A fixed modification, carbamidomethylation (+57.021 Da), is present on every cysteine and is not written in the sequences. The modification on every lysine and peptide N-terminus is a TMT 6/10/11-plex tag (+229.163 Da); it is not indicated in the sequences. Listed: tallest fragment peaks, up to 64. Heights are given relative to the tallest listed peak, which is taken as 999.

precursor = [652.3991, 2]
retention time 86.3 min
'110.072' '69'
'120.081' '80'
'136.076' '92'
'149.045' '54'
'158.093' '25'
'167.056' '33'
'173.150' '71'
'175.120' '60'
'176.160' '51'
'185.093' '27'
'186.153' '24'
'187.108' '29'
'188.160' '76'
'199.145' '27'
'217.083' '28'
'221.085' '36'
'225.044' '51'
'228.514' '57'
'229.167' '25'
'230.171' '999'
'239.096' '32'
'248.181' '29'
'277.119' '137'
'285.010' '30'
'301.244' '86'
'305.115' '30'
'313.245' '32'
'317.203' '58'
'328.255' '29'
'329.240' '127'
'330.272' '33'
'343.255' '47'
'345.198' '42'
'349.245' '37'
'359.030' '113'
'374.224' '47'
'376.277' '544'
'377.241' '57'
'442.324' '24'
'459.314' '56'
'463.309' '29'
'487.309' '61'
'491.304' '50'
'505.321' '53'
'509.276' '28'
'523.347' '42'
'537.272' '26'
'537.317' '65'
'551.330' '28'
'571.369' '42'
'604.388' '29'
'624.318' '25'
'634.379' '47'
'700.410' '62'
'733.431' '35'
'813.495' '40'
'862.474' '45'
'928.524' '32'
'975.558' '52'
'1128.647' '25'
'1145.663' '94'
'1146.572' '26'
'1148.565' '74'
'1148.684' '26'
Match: VLEEIDK, 99%
Elemental formula: C53[13C]8H104N10[15N]2O18
Monoisotopic mass: 1302.7801 Da
Error: +2.7 ppm
Share of listed intensity explained: 48%
Cleavages seen: 6 of 6
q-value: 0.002
Species: Saccharomyces cerevisiae
Neutral mass: 1302.784 Da
Order taken from the database: none
Assignments:
230.17 → whole tag
376.28 → y1
329.24 → b1
301.24 → a1
700.41 → b4
975.56 → y6
491.30 → y2
862.47 → y5
571.37 → b3
813.50 → b5
733.43 → y4
928.52 → b6
604.39 → y3
442.32 → b2

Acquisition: In terms of species, the sample is from Saccharomyces cerevisiae. Sample details: strain: BY4743 (diploid); material: isolated nuclei. Digestion of the proteins employed trypsin. The instrument used was Q Exactive.